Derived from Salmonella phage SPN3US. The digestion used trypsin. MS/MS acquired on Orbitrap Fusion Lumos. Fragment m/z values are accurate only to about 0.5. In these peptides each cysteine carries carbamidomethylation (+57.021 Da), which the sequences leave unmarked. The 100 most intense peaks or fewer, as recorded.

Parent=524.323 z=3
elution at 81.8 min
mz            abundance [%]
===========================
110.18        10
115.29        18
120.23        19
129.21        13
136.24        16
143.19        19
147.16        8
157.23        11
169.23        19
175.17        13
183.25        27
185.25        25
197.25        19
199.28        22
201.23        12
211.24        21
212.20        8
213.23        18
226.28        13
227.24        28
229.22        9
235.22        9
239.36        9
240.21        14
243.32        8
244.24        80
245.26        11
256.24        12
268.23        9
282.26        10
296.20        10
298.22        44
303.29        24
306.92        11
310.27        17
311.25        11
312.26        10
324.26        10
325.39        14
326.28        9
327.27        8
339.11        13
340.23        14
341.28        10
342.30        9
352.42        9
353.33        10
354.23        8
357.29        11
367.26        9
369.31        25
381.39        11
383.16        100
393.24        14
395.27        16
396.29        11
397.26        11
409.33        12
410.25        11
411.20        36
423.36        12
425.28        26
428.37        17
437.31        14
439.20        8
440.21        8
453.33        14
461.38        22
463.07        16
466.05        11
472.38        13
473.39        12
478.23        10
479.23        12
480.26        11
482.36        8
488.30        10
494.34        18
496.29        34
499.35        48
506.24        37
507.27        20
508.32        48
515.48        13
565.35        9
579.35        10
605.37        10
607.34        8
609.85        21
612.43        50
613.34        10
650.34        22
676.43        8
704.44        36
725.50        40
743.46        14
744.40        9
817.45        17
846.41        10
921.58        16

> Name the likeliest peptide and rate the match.
AAPLPEAPVIIAAIPK
Conf.: 99%
Other possibilities: n/a

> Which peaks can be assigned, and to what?
y1 (147.16), y2 (244.24), y3 (357.29), y4 (428.37), y5 (499.35), y6 (612.43), y7 (725.50), y9 (921.58), y9++ (461.38), y12++ (609.85), b2 (143.19), b3 (240.21), b4 (353.33), b6 (579.35), b7 (650.34), b9 (846.41), y3-NH3 (340.23), y5-NH3 (482.36), y6 M+1 (613.34)

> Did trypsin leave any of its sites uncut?
Missed cleavages: none.

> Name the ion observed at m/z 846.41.
The ion at m/z 846.41 is b9, corresponding to the first 9 residues (AAPLPEAPV), charge 1+.

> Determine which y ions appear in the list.
y1, y2, y3, y4, y5, y6, y7, y9 and y12.

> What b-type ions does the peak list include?
b2, b3, b4, b6, b7 and b9.